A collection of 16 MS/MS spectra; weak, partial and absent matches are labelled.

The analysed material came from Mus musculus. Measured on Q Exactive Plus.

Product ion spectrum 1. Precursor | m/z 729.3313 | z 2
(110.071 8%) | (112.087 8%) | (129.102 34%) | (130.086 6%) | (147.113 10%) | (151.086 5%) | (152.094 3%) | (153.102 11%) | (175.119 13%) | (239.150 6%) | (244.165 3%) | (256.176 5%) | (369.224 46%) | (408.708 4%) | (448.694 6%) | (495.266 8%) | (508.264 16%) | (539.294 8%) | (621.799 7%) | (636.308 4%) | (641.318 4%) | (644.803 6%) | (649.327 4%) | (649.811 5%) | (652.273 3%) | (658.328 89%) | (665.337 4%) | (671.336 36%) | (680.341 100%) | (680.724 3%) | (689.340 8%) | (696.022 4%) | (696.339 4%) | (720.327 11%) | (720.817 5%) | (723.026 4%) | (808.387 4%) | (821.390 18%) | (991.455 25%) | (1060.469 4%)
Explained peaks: none made
Sequences that fit: unidentified

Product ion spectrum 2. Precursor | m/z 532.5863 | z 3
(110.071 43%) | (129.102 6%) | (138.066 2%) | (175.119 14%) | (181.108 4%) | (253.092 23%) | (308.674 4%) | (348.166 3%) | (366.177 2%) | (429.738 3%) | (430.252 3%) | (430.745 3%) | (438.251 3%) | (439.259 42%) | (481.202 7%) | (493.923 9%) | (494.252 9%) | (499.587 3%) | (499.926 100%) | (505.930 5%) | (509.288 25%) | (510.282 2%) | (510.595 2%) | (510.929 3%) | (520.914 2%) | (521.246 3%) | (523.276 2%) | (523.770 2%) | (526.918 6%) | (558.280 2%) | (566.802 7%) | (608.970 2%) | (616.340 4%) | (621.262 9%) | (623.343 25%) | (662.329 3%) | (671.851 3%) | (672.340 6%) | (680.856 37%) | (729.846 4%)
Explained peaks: 110.071 imm H | 175.119 y1 | 253.092 b2 | 348.166 b3-H2O | 366.177 b3 | 430.252 y7-H2O^2 | 430.745 y7-NH3^2 | 439.259 y7^2 | 481.202 b4 | 499.926 p-H3PO4^3 | 509.288 y4-H2O | 510.282 y4-NH3 | 558.280 y9^2 | 566.802 y10-H3PO4^2 | 621.262 b6-H3PO4 | 623.343 y11-H3PO4^2 | 662.329 b12-H3PO4^2 | 680.856 y12-H3PO4^2 | 729.846 y12^2
Sequences that fit: {"HDLDAS[Phospho]PPRKSHR": "very high, 99%"}

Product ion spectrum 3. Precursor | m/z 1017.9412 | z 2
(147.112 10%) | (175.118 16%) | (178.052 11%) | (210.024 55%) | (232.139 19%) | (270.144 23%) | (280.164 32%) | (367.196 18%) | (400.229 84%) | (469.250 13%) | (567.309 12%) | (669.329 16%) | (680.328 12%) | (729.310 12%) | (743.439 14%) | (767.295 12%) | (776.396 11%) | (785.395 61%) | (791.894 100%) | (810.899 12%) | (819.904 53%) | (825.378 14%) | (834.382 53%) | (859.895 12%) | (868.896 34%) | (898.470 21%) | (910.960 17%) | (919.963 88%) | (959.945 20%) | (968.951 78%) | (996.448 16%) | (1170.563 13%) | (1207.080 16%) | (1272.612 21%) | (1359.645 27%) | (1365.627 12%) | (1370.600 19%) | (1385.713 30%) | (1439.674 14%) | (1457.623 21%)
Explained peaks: 175.118 y1 | 232.139 y2 | 270.144 b3-H3PO4 | 367.196 b4-H3PO4 | 400.229 y4 | 469.250 y5-H3PO4 | 567.309 b6-H3PO4 | 669.329 y7-H3PO4 | 680.328 y14-H3PO4^2 | 729.310 y14^2 | 785.395 y16-H3PO4^2 | 825.378 y16-H2O^2 | 834.382 y16^2 | 868.896 y17-H3PO4^2 | 898.470 y9-H3PO4 | 968.951 p-H3PO4^2 | 996.448 y9 | 1272.612 y13-H3PO4 | 1359.645 y14-H3PO4 | 1370.600 y13 | 1457.623 y14
Sequences that fit: {"SLS[Phospho]PLSGTTDTKAES[Phospho]PAGR": "high, 95%"}

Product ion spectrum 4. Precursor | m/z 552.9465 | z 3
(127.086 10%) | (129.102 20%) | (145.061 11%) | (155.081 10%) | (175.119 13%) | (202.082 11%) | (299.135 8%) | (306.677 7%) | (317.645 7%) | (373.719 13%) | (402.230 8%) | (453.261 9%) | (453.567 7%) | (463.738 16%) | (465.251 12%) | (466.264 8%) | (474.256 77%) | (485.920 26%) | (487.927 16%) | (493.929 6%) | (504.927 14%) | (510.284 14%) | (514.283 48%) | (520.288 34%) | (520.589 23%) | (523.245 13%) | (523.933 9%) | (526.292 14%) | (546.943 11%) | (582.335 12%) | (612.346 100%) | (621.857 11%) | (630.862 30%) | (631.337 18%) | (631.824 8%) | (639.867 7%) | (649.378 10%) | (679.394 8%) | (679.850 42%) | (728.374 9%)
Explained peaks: none made
Sequences that fit: unidentified

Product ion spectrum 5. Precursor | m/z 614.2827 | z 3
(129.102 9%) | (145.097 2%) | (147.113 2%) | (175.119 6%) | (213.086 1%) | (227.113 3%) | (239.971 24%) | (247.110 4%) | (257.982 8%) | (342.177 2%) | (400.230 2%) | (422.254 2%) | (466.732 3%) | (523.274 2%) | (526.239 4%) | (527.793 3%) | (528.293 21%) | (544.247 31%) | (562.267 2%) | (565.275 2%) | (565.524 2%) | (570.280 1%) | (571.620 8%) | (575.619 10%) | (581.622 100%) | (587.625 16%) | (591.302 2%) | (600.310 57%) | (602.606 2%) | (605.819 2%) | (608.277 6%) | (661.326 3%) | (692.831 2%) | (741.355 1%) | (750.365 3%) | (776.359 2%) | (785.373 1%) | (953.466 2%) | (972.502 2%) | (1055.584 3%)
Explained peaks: 175.119 y1 | 227.113 b2-NH3 | 342.177 y3-NH3 | 466.732 y9^2 | 523.274 y10^2 | 544.247 b6-H3PO4 | 570.280 b12-H3PO4^2 | 581.622 p-H3PO4^3 | 591.302 y12-H2O^2 | 600.310 y12^2 | 608.277 p-H2O^3 | 661.326 y7 | 692.831 b15-H3PO4^2 | 741.355 b16-H3PO4^2 | 750.365 y16-H3PO4^2 | 776.359 y8
Sequences that fit: {"SRSGSS[Phospho]PGLRDGSGTPSR": "moderate, 80%", "SRS[Phospho]GSSPGLRDGSGTPSR": "very low, 10%", "SRSGS[Phospho]SPGLRDGSGTPSR": "very low, 5%"}
The site of the modification is ambiguous.

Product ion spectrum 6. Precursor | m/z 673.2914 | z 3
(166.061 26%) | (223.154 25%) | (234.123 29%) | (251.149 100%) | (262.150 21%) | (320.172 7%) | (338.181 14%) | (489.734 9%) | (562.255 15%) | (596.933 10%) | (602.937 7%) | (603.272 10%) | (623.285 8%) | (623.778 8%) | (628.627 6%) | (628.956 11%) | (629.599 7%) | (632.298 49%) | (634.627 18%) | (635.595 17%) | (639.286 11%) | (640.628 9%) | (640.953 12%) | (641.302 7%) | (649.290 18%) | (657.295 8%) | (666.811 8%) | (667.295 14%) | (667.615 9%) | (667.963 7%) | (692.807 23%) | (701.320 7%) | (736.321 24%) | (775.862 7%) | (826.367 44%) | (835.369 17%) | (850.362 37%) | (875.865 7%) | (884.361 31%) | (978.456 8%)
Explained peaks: 223.154 a2 | 251.149 b2 | 262.150 y2 | 320.172 b3-H2O | 338.181 b3 | 489.734 y10^2 | 562.255 y6 | 632.298 y13^2 | 635.595 y18^3 | 640.628 p-H3PO4^3 | 640.953 p-H3PO4^3 iso1 | 649.290 y7 | 657.295 b6-H3PO4 | 666.811 y14-H3PO4^2 | 667.615 p-NH3^3 | 736.321 y8 | 835.369 y17-H3PO4^2 | 850.362 y9 | 884.361 y17^2 | 978.456 y10
Sequences that fit: {"LHSYSS[Phospho]PSTKNSSGGGESR": "high, 90%"}

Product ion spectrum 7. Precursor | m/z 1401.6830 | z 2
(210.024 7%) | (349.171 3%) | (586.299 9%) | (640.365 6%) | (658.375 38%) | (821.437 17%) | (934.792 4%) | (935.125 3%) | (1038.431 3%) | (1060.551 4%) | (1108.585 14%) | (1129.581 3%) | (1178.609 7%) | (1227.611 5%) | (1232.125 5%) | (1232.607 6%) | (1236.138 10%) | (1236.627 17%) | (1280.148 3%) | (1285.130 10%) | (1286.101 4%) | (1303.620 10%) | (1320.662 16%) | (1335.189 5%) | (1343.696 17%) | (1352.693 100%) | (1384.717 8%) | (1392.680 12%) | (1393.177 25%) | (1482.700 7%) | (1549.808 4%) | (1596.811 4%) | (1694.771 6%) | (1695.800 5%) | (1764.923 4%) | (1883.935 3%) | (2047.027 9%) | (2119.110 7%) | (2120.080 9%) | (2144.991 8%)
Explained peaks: none made
Sequences that fit: not identified

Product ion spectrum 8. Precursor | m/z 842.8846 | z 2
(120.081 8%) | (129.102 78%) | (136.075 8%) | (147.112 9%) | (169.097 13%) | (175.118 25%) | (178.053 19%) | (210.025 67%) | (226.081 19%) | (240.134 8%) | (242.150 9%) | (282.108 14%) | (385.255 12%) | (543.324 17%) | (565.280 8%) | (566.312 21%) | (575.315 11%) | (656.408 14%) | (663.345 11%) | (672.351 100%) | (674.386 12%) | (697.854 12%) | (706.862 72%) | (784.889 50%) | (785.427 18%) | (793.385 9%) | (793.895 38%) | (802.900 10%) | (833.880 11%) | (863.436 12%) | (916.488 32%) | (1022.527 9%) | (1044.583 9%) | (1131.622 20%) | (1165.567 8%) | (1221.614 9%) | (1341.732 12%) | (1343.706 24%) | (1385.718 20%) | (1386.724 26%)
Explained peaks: 175.118 y1 | 385.255 y3 | 543.324 y5 | 566.312 y10^2 | 656.408 y6 | 663.345 y12-H2O^2 | 672.351 y12^2 | 793.895 p-H3PO4^2 | 833.880 p-H2O^2 | 916.488 y8 | 1044.583 y9 | 1131.622 y10 | 1343.706 y12
Sequences that fit: {"SSS[Phospho]PDSKMELGTPLR": "high, 90%", "S[Phospho]SSPDSKMELGTPLR": "very low, 10%"}
The site of the modification is ambiguous.

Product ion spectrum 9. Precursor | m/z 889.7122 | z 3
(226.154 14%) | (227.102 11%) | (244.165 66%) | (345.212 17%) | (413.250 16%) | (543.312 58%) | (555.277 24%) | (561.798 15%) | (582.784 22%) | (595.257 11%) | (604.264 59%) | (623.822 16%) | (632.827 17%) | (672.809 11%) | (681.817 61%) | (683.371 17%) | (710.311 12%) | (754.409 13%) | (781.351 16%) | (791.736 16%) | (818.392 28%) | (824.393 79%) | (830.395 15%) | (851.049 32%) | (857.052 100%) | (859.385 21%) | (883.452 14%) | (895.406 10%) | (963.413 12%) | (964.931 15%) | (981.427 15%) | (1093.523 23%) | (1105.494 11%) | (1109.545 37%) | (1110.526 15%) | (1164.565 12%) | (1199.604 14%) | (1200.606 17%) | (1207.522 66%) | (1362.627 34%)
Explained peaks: 226.154 y2-H2O | 227.102 int. EP | 244.165 y2 | 345.212 y3 | 413.250 b4-H3PO4 | 543.312 y5 | 555.277 y11-H3PO4^2 | 582.784 b10^2 | 595.257 y11-H2O^2 | 604.264 y11^2 | 681.817 b12-H3PO4^2 | 683.371 y7-H3PO4 | 710.311 y6 | 754.409 y8-H3PO4 | 781.351 y7 | 857.052 p-H3PO4^3 | 859.385 b15-H3PO4^2 | 883.452 y9-H3PO4 | 963.413 y9-H2O | 981.427 y9 | 1093.523 b9 | 1109.545 y11-H3PO4 | 1164.565 b10 | 1207.522 y11 | 1362.627 b12-H3PO4
Sequences that fit: {"KKSS[Phospho]PKEEVAS[Phospho]EPEEAAS[Phospho]PTTPK": "moderate, 80%", "KKS[Phospho]SPKEEVAS[Phospho]EPEEAAS[Phospho]PTTPK": "very low, 20%"}
The site of the modification is ambiguous.

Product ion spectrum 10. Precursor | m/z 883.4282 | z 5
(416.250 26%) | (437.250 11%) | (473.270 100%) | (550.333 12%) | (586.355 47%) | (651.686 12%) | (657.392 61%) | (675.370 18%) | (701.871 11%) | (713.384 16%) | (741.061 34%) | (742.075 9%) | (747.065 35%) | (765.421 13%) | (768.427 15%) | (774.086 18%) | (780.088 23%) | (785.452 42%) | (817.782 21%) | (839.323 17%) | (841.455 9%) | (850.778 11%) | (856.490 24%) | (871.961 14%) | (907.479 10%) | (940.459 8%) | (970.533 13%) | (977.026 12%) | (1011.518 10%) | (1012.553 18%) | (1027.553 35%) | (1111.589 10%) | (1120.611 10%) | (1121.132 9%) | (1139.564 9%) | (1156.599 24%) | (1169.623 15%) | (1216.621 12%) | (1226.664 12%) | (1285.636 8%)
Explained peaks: 416.250 y4 | 437.250 b4 | 473.270 y5 | 550.333 b5 | 586.355 y6 | 651.686 b18^3 | 657.392 y7 | 675.370 b19^3 | 713.384 b20^3 | 747.065 b21^3 | 768.427 y8-NH3 | 780.088 b22^3 | 785.452 y8 | 817.782 b23^3 | 841.455 b24^3 | 856.490 y9 | 871.961 b16^2 | 970.533 y10 | 977.026 b18^2 | 1012.553 b19^2 | 1027.553 y11 | 1111.589 b21-NH3^2 | 1139.564 y12-NH3 | 1156.599 y12 | 1169.623 b22^2 | 1285.636 y13
Sequences that fit: {"TVVHLLSGKS[Phospho]PKKSAEPLANTVLAS[Phospho]ET[Phospho]EEEGNAQALGPTAK": "low, 40%", "TVVHLLS[Phospho]GKSPKKSAEPLANTVLAS[Phospho]ET[Phospho]EEEGNAQALGPTAK": "very low, 15%", "TVVHLLSGKSPKKS[Phospho]AEPLANTVLAS[Phospho]ET[Phospho]EEEGNAQALGPTAK": "very low, 10%", "TVVHLLSGKS[Phospho]PKKSAEPLANT[Phospho]VLAS[Phospho]ETEEEGNAQALGPTAK": "very low, 10%", "something else": "very low, 25%"}
The site of the modification is ambiguous.

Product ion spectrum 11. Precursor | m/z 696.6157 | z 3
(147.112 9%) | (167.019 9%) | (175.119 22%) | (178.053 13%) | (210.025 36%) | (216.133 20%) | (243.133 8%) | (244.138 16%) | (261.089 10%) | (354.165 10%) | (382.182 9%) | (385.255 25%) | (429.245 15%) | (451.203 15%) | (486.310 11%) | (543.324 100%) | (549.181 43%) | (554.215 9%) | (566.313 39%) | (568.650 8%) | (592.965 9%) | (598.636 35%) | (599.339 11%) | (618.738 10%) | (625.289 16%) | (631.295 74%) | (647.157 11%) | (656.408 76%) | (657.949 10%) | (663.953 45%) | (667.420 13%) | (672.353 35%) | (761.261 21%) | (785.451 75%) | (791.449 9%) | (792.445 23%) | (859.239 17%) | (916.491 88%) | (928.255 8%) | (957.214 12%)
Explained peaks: 175.119 y1 | 216.133 int. SK | 243.133 int. EL | 244.138 b2 | 261.089 int. ME | 385.255 y3 | 543.324 y5 | 566.313 y10^2 | 647.157 b5-H3PO4 | 656.408 y6 | 663.953 p-H3PO4^3 | 672.353 y12^2 | 785.451 y7 | 859.239 b7-H3PO4 | 916.491 y8 | 957.214 b7
Sequences that fit: {"SRS[Phospho]S[Phospho]S[Phospho]PDSKMELGTPLR": "moderate, 65%", "S[Phospho]RS[Phospho]SS[Phospho]PDSKMELGTPLR": "very low, 20%", "S[Phospho]RSS[Phospho]S[Phospho]PDSKMELGTPLR": "very low, 10%"}
The site of the modification is ambiguous.

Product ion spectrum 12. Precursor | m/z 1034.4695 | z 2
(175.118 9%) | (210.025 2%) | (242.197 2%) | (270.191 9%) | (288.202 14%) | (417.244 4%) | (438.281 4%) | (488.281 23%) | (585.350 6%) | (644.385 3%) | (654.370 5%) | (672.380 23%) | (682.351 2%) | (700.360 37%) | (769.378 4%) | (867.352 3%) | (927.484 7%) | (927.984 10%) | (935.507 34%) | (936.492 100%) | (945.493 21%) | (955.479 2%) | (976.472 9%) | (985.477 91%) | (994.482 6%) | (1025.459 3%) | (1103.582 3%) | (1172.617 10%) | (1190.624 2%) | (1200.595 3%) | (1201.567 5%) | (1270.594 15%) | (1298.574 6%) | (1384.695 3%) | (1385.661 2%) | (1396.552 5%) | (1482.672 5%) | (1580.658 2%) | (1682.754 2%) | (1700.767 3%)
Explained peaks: 175.118 y1 | 242.197 a2 | 270.191 b2 | 288.202 y2 | 417.244 y3 | 438.281 b4 | 488.281 y4 | 585.350 b5 | 644.385 a6 | 654.370 b6-H2O | 672.380 b6 | 682.351 y6-H2O | 700.360 y6 | 769.378 y7-H3PO4 | 867.352 y7 | 935.507 b9-H3PO4 | 985.477 p-H3PO4^2 | 1025.459 p-H2O^2 | 1201.567 b11 | 1270.594 b12-H3PO4 | 1298.574 y12-H3PO4 | 1396.552 y12 | 1482.672 b14-H3PO4 | 1580.658 b14 | 1682.754 b16-H3PO4 | 1700.767 y16-H3PO4
Sequences that fit: {"RLPAFSPPS[Phospho]PAS[Phospho]PDAELR": "very high, 99%"}

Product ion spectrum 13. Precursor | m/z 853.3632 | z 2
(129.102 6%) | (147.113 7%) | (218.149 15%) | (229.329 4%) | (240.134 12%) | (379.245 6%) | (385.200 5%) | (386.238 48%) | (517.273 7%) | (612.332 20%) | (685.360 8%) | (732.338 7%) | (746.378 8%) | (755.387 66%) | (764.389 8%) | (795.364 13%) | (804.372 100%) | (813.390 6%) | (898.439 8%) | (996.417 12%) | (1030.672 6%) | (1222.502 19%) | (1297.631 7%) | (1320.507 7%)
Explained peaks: none made
Sequences that fit: unknown

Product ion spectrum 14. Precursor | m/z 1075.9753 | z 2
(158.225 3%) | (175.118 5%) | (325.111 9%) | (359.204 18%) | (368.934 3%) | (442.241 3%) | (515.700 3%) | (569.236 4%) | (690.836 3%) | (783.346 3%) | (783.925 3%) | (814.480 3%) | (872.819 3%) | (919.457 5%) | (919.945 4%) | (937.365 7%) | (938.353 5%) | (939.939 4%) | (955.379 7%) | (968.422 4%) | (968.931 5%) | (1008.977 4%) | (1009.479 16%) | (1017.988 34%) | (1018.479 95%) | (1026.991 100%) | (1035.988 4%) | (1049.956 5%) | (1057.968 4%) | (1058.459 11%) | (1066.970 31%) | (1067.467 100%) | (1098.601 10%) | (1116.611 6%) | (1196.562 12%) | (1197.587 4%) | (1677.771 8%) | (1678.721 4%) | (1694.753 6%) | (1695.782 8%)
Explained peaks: none made
Sequences that fit: unknown

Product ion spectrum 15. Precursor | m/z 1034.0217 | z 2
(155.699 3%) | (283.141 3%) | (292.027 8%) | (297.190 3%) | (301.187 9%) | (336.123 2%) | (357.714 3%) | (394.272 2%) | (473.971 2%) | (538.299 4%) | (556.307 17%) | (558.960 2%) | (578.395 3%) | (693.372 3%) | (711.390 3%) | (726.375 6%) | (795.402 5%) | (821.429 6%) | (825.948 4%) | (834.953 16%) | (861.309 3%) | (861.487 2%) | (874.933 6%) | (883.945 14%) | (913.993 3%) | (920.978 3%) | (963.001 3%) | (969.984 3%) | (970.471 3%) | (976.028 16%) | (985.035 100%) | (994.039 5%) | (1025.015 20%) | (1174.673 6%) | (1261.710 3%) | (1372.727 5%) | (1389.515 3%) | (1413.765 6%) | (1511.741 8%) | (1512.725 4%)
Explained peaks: none made
Sequences that fit: no confident match

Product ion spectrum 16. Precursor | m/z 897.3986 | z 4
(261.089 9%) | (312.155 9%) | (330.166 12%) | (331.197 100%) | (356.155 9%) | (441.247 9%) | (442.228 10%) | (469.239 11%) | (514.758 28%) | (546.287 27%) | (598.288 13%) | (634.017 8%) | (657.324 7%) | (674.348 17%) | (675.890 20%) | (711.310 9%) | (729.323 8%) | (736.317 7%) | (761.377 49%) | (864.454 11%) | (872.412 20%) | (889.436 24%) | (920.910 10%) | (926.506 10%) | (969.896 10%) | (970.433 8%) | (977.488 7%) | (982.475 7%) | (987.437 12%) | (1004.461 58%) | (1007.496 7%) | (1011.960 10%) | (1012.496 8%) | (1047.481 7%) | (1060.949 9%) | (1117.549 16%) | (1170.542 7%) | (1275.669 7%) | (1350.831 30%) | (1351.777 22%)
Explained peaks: none made
Sequences that fit: none found